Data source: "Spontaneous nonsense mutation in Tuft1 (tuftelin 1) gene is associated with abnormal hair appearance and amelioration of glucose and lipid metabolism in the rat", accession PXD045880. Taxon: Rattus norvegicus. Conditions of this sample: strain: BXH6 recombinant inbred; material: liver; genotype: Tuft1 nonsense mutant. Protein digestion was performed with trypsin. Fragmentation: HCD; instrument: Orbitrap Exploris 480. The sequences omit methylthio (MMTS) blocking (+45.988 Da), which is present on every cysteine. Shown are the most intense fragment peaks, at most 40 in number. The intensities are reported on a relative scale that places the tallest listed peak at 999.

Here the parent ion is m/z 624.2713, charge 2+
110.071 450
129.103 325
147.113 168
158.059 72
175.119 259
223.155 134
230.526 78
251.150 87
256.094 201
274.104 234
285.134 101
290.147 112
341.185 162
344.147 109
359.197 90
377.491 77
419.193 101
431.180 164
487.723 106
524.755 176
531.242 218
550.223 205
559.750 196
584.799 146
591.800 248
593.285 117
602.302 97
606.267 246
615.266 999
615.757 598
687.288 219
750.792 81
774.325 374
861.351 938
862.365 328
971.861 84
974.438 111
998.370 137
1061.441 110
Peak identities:
  110.071 imm H
  175.119 y1
  256.094 b3-H2O
  274.104 b3
  290.147 y2
  344.147 y5 2+
  419.193 y3
  431.180 y7 2+
  487.723 y8 2+
  531.242 y9 2+
  550.223 y4
  559.750 y10 2+
  615.266 precursor-H2O 2+
  615.757 precursor-NH3 2+
  687.288 y5
  774.325 y6
  861.351 y7
  974.438 y8
Assignment: EGSISSHMEDR
P(correct): 99%
Calculated monoisotopic mass: 1246.5248 Da; Precursor error: +2.6 ppm; Matched intensity: 65%; Cleavages seen: 10 of 10; Protein match: Interferon-induced protein with tetratricopeptide repeats 3 (Ifit3, A0ABK0M1M6); Species: Rattus norvegicus; Measured neutral mass: 1246.528 Da; Residues the ladder does not order: none